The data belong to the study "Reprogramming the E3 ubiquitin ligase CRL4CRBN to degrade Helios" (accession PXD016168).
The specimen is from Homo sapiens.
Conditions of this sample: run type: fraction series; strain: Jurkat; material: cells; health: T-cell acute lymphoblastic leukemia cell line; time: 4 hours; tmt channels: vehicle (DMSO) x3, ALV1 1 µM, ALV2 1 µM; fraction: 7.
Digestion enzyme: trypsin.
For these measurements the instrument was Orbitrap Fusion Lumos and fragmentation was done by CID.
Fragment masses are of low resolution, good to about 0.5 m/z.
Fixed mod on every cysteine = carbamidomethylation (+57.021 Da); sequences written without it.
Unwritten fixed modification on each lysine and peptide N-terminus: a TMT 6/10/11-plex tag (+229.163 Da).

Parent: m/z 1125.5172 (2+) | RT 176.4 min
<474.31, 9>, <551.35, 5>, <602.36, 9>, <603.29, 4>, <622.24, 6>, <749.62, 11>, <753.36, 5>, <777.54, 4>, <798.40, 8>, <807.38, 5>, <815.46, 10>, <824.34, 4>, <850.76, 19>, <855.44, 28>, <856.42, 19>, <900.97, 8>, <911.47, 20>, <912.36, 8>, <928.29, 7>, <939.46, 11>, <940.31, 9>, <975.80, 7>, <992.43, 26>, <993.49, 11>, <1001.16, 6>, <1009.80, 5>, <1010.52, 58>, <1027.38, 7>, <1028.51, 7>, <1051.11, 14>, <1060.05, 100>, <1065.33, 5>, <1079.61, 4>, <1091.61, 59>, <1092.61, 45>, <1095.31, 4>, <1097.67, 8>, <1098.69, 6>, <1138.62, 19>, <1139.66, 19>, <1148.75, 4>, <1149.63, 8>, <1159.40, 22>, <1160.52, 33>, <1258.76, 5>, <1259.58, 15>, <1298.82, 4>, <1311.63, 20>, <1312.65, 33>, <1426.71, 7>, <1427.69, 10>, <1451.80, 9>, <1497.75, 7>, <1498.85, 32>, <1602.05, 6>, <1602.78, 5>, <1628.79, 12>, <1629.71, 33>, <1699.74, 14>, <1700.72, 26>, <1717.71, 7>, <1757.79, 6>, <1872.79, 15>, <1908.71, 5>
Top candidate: IMQSSSEVGYDAMAGDFVN
Confidence: very high, 99%
Lower-ranked matches: -
Modifications: only the fixed ones; Precursor mass error: +0.7 ppm; Matched intensity: 30%; Cleavages seen: 10 of 18; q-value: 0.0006; Protein match: 60 kDa heat shock protein, mitochondrial (HSPD1, P10809); Precursor neutral mass: 2249.020 Da; Order not shown by the fragments: I1-M2, S4-E7, G15-N19
Peak assignments:
1091.61 b(8)
1092.61 b(8) M+1
992.43 b(7)
1159.40 y(11)
1311.63 b(10)
1699.74 b(14)
1628.79 b(13)
939.46 y(9)
993.49 b(7) M+1
602.36 b(3)
474.31 b(2)
1426.71 b(11)
1497.75 b(12)
622.24 y(6)
551.35 y(5)
753.36 y(7)
807.38 y(8)-NH3
1148.75 b(9)
603.29 b(3) M+1
824.34 y(8)